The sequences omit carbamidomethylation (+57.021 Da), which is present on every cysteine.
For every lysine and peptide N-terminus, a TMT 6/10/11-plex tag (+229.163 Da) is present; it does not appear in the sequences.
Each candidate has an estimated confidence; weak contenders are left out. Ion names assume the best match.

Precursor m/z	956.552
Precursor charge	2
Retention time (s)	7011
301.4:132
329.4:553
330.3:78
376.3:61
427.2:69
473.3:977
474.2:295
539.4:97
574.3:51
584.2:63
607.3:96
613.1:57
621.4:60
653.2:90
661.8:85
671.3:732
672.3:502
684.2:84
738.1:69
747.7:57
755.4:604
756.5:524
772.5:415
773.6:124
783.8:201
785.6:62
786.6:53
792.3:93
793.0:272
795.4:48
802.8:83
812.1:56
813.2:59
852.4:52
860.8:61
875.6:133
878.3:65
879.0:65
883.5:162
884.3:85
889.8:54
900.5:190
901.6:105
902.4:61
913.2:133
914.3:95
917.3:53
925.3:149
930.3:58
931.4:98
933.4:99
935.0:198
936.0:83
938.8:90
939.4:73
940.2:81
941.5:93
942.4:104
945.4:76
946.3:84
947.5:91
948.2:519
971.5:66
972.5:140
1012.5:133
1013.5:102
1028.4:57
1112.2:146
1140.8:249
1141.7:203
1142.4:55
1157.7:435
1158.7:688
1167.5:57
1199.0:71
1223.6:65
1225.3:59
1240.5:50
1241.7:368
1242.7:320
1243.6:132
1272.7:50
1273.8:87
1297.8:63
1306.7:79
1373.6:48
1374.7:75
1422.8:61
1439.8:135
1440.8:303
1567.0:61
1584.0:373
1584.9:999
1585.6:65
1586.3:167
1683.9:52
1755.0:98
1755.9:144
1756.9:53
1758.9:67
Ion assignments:
y1 +K: 376.3
y2 +P: 473.3
y3 +T: 574.3
y4 +P: 671.3
y5 +T: 772.5
y6 +Q: 900.5
y7 +A: 971.5
y8 +W: 1157.7
y9 +D: 1272.7
y10 +T: 1373.6
y12 +PL: 1584.0
b1 +V: 329.4
b3 +PL: 539.4
b5 +TD: 755.4
b6 +W: 941.5
b7 +A: 1012.5
b8 +Q: 1140.8
b9 +T: 1241.7
b11 +PT: 1439.8
y6-NH3: 883.5
y12-NH3: 1567.0
b9-H2O: 1223.6
b11-NH3: 1422.8
a1: 301.4
p-H2O^2: 947.5
y2 M+1: 474.2
y5 M+1: 773.6
y6 M+1: 901.6
b7 M+1: 1013.5
b8 M+1: 1141.7
b9 M+1: 1242.7
Top hit: VPLTDWAQTPTPK (0.99)
Modified residues: only the fixed ones | Formula: C83[13C]8H144N18[15N]2O24 | Intensity explained: 45% | Cleavages seen: 11 of 12 | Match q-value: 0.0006 | From protein: Glutaminase A (PAPYR_4130, A0ABQ8UPV1) | Precursor neutral mass: 1911.089 Da

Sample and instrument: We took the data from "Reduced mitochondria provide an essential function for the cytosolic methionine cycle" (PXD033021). The sample was obtained from Paratrimastix pyriformis. Sample details: material: cells; tmt channels: differential centrifugation subcellular fractions (LOPIT). Enzyme used for proteolysis: trypsin. How were the spectra acquired? On Orbitrap Fusion, using CID. Expect fragment mass errors of up to 0.5 m/z.